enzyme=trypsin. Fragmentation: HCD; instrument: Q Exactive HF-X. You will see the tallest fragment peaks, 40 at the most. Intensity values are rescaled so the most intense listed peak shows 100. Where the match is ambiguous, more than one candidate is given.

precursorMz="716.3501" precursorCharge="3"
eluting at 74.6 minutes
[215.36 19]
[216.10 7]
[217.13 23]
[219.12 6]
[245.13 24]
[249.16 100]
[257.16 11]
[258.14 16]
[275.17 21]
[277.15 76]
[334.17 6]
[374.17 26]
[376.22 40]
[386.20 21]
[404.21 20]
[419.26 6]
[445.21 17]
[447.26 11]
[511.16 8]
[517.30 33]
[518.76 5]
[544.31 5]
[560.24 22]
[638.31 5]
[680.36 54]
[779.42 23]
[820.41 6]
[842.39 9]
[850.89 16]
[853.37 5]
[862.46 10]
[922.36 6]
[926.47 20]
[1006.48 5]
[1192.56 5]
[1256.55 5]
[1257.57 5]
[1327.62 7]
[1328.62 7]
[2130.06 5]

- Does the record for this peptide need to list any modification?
  Yes. To be listed: oxidation on M12.

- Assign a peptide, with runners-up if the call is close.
  YIVAPFEADSQM[+15.9949]VYLEQK, 99%

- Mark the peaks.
  a2+ at 249.16, b2+ at 277.15, y5+ at 680.36, b3+ at 376.22, y4+ at 517.30, int(PFE) at 374.17, int(PF) at 245.13, y6+ at 779.42, int(PF-CO) at 217.13, int(PFEAD) at 560.24, y2+ at 275.17, y3-H2O+ at 386.20, y3+ at 404.21, y7+ at 926.47, int(APFE) at 445.21, y2-NH3+ at 258.14, y14++ at 850.89, y2-H2O+ at 257.16, b4+ at 447.26, y7-CH4SO+ at 862.46, y14-NH3++ at 842.39, int(SQ) at 216.10, y11+ M+1 at 1328.62, y11+ at 1327.62, b7+ at 820.41, a4+ at 419.26, b9+ at 1006.48, b5+ at 544.31, y8-H2O++ at 518.76

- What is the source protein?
  Exodeoxyribonuclease 1 (EXO1, P39875), residues 144 to 161.